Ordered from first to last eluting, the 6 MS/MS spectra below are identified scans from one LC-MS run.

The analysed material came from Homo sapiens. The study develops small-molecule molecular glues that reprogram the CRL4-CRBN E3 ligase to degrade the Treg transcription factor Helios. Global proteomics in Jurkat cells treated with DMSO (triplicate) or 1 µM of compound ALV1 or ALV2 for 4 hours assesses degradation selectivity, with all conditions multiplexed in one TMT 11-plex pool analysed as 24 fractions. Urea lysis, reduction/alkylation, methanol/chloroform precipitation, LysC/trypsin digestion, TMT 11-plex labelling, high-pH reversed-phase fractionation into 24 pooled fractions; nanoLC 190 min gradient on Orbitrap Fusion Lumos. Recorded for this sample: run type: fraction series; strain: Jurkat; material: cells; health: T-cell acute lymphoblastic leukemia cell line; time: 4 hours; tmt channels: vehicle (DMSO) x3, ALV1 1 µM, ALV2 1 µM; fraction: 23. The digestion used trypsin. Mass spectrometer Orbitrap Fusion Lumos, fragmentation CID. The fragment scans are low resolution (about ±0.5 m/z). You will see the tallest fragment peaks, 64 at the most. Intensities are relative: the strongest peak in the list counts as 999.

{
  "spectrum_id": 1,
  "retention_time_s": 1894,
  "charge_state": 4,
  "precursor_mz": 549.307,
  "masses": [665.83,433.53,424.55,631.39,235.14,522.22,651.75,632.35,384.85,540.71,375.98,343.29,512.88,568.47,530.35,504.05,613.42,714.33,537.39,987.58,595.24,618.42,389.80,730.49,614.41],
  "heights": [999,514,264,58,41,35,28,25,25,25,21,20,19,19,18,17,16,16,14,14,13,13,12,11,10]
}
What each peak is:
530.35: y4
631.39: y5 +T
384.85: y6^2 +H
433.53: y7^2 +P
343.29: b1 +[+229.1629]-L
665.83: b11^2
522.22: b13^3 +PH
424.55: y7-H2O^2
632.35: y5 13C
Candidate sequences:
* [+229.1629]-LPAGPANRPPEPHTQVQR	90%
PTMs: a TMT 6/10/11-plex tag on the N-terminus
Calculated monoisotopic mass: 2193.1970 Da
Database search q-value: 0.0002
Organism: Homo sapiens

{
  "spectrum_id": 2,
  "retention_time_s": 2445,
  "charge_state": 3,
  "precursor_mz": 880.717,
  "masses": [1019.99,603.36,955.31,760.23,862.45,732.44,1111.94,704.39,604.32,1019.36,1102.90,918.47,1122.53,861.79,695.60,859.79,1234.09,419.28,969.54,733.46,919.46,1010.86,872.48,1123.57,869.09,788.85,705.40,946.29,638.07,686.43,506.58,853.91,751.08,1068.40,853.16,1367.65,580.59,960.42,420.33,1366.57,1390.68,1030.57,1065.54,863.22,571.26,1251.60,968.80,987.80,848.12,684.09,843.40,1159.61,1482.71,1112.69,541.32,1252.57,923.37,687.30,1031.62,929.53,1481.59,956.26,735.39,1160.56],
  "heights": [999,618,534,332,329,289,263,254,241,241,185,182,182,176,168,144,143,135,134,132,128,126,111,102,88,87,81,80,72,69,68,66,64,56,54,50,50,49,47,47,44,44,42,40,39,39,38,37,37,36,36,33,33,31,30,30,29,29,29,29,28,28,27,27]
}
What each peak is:
419.28: y3 +PFR
603.36: y5 +PS
732.44: y6 +E
918.47: y8 +GE
1065.54: y9 +M[+15.9949]
1122.53: y10 +G
1251.60: y11 +E
1366.57: y12 +D
1481.59: y13 +D
541.32: b3 +[+229.1629]-HSS
704.39: b4 +Y
872.48: b6 +PA
929.53: b7 +G
1030.57: b8 +T
1159.61: b9 +E
695.60: b11^2 +DD
760.23: b12^2 +E
861.79: b14^2 +GM[+15.9949]
955.31: b16^2 +GE
1019.36: b17^2 +E
1111.94: b19^2 +PS
843.40: y7-H2O
420.33: y3 13C
604.32: y5 13C
705.40: b4 13C
733.46: y6 13C
919.46: y8 13C
1031.62: b8 13C
1123.57: y10 13C
1160.56: b9 13C
1252.57: y11 13C
1482.71: y13 13C
Candidate sequences:
* [+229.1629]-HSSYPAGTEDDEGM[+15.9949]GEEPSPFR	99%
PTMs: a TMT 6/10/11-plex tag on the N-terminus and oxidation on M14
Calculated monoisotopic mass: 2639.1285 Da
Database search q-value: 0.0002
Organism: Homo sapiens

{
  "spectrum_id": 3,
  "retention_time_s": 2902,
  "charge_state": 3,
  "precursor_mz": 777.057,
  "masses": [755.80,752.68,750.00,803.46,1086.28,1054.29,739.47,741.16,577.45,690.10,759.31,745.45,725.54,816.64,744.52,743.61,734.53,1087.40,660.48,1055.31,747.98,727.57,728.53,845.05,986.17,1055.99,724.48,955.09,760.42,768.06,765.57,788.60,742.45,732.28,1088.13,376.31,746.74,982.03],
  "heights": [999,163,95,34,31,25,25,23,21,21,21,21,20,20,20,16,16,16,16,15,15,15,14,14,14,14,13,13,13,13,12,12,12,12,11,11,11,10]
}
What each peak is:
577.45: y3 +SNK[+229.1629]
690.10: b10^2
739.47: b11^2 +V
803.46: b12^2 +Q
Candidate sequences:
* [+229.1629]-EVGRPMC[+57.0215]MTSVQM[+15.9949]SNK[+229.1629]	90%
PTMs: a TMT 6/10/11-plex tag on the N-terminus, carbamidomethylation on C7, oxidation on M13 and a TMT 6/10/11-plex tag on K16
Calculated monoisotopic mass: 2328.1464 Da
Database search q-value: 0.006
Organism: Homo sapiens

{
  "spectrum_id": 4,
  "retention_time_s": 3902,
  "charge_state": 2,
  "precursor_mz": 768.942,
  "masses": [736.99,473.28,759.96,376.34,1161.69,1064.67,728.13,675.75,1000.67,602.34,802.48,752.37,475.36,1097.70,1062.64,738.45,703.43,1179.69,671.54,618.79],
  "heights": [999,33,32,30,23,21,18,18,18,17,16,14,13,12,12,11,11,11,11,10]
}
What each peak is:
376.34: y1 +K[+229.1629]
475.36: y2 +V
1064.67: y7
473.28: b2 +[+229.1629]-QD
602.34: b3 +E
703.43: b4 +T
802.48: b5 +V
759.96: precursor-H2O^2
Candidate sequences:
* [+229.1629]-QDETVM[+15.9949]LVK[+229.1629]	90%
PTMs: a TMT 6/10/11-plex tag on the N-terminus, oxidation on M6 and a TMT 6/10/11-plex tag on K9
Calculated monoisotopic mass: 1535.8635 Da
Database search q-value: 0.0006
Organism: Homo sapiens

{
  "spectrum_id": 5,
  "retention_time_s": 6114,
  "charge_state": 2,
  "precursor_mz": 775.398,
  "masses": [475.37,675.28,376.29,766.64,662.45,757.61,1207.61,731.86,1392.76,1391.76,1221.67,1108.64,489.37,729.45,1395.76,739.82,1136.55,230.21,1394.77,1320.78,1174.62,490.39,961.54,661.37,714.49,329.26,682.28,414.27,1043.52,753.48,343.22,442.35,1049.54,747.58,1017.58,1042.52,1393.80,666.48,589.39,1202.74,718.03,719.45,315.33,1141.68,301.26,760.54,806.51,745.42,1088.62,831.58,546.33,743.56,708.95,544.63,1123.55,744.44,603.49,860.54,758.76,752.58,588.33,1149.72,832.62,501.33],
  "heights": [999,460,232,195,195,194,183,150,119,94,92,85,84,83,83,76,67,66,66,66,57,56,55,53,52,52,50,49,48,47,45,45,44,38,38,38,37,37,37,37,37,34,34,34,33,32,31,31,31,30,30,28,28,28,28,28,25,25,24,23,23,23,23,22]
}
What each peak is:
831.58: y7
1049.54: y9 +SM
1136.55: y10 +S
1207.61: y11 +A
343.22: b1 +[+229.1629]-I
414.27: b2 +A
501.33: b3 +S
588.33: b4 +S
719.45: b5 +M
806.51: b6 +S
1141.68: b9 +STF
1123.55: b9-H2O
315.33: a1
766.64: precursor-H2O^2
Candidate sequences:
* [+229.1629]-IASSMSSTFFSR	90%
PTMs: a TMT 6/10/11-plex tag on the N-terminus
Calculated monoisotopic mass: 1548.7809 Da
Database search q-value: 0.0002
Organism: Homo sapiens

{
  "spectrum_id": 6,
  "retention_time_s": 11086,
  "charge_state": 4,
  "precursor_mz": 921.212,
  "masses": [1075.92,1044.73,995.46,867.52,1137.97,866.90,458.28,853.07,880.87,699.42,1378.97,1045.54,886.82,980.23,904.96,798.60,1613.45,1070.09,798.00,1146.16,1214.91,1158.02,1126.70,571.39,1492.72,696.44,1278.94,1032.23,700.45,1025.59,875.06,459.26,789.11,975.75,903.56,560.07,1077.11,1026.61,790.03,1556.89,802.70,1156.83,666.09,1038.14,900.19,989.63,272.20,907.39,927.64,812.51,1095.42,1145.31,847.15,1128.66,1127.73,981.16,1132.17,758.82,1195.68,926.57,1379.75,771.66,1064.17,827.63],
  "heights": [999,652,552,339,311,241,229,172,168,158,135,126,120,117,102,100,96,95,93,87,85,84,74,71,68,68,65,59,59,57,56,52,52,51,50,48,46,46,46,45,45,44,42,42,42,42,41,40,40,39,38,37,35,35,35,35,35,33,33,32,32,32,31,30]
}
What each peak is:
272.20: y2 +PR
458.28: y3 +W
571.39: y4 +I
699.42: y5 +Q
812.51: y6 +I
926.57: y7 +N
1025.59: y8 +V
1126.70: y9 +T
798.00: y13^2
975.75: y16^2 +PEE
560.07: b5^2
666.09: b7^2 +PD
866.90: b10^2 +WSE
980.23: b12^2 +PE
1044.73: b13^2 +E
1158.02: b15^2 +PE
1214.91: b16^2 +N
1278.94: b17^2 +Q
1378.97: b19^2 +TV
459.26: y3 13C
700.45: y5 13C
1026.61: y8 13C
1127.73: y9 13C
Candidate sequences:
* [+229.1629]-K[+229.1629]SEEWPDWSEPEEPENQTVNIQIWPR	99%
PTMs: a TMT 6/10/11-plex tag on the N-terminus and a TMT 6/10/11-plex tag on K1
Calculated monoisotopic mass: 3680.8153 Da
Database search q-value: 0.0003
Organism: Homo sapiens